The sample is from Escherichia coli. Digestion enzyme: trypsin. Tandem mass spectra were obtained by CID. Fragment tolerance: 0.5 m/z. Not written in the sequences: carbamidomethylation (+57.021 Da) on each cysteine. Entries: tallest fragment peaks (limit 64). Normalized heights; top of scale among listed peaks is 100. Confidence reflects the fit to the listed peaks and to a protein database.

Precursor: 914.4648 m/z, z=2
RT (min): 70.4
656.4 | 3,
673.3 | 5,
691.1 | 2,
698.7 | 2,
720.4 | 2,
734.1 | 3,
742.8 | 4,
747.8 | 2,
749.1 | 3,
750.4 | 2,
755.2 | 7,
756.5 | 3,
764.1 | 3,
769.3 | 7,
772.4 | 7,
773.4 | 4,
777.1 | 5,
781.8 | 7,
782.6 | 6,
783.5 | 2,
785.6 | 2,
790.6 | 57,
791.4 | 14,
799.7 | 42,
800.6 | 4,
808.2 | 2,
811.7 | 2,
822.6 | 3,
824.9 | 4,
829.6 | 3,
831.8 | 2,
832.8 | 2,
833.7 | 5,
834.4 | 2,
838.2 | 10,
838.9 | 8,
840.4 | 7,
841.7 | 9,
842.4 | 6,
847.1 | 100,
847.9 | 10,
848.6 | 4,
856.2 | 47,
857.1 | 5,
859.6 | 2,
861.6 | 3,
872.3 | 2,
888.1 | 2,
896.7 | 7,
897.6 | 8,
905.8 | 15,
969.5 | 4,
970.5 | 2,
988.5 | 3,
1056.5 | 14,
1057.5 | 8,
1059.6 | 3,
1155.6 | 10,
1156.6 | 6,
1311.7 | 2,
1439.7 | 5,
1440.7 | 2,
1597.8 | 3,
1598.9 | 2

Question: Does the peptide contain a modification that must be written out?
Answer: No reportable modification.

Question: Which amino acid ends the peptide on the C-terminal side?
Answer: Valine, written V.

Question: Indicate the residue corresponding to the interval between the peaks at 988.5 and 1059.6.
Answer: A difference of 71.1 is observed; it matches alanine (A), residue mass 71.0.

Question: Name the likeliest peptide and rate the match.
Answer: IAQFNVVSEAHNEGTIV [99%]

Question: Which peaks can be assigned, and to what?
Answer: 656.4 is b6-NH3, 673.3 is b6, 769.3 is y7, 772.4 is b7, 773.4 is b7 isotope, 790.6 is b15-H2O++, 799.7 is b15++, 840.4 is y8, 842.4 is b8-NH3, 847.1 is b16-H2O++, 856.2 is b16++, 859.6 is b8, 969.5 is y9, 988.5 is b9, 1056.5 is y10, 1057.5 is y10 isotope, 1059.6 is b10, 1155.6 is y11, 1156.6 is y11 isotope, 1439.7 is b13, 1440.7 is b13 isotope, 1597.8 is b15, 1598.9 is b15 isotope

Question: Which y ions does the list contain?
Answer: y7, y8, y9, y10 and y11.